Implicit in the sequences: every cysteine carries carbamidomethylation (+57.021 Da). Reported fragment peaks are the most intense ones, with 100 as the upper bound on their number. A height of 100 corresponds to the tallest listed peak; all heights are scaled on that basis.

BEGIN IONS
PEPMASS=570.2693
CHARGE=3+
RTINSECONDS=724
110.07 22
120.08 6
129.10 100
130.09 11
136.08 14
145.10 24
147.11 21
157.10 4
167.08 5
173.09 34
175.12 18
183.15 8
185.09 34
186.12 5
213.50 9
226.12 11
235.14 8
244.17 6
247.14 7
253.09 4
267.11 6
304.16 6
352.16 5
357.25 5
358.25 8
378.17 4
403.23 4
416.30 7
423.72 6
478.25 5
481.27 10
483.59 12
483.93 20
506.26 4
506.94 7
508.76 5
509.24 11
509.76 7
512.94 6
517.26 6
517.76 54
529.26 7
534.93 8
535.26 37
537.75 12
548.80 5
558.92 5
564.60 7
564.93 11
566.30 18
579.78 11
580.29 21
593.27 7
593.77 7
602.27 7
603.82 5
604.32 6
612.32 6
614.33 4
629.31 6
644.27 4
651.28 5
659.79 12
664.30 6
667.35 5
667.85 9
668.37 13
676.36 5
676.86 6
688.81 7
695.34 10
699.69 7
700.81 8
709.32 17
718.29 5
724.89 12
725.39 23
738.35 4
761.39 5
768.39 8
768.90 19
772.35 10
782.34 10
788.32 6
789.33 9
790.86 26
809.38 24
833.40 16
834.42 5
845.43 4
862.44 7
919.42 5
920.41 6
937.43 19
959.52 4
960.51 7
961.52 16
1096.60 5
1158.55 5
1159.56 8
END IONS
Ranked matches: {"KYVDEHQNEYVER": "99%"}
PTMs: none
Intensity explained: 26%
Backbone bonds with an ion: 12 of 12
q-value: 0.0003
Protein match: Cytosolic non-specific dipeptidase isoform X1 (cndp2, A0AC58HXJ6)
Residues: 9-21
Taxon: Danio rerio
Neutral mass: 1707.786 Da
Order not fixed by the main ion series: none
Peak identities: 110.07 immonium H; 136.08 immonium Y; 175.12 y(1); 304.16 y(2); 378.17 b(6)-NH3²⁺; 403.23 y(3); 506.26 b(4); 537.75 y(8)²⁺; 564.60 precursor-NH3³⁺; 564.93 precursor-NH3³⁺ M+1; 566.30 y(4); 593.27 y(9)-H2O²⁺; 593.77 y(9)-NH3²⁺; 602.27 y(9)²⁺; 651.28 y(10)-NH3²⁺; 659.79 y(10)²⁺; 695.34 y(5); 700.81 y(11)-NH3²⁺; 709.32 y(11)²⁺; 772.35 b(6); 782.34 y(12)-NH3²⁺; 790.86 y(12)²⁺; 809.38 y(6); 919.42 y(7)-H2O; 920.41 y(7)-NH3; 937.43 y(7)

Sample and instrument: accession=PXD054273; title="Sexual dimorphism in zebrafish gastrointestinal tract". Source species: Danio rerio. Conditions of this sample: material: gastrointestinal tract. Proteins were cut into peptides with trypsin. Fragmentation was carried out by HCD, with Q Exactive HF as the instrument.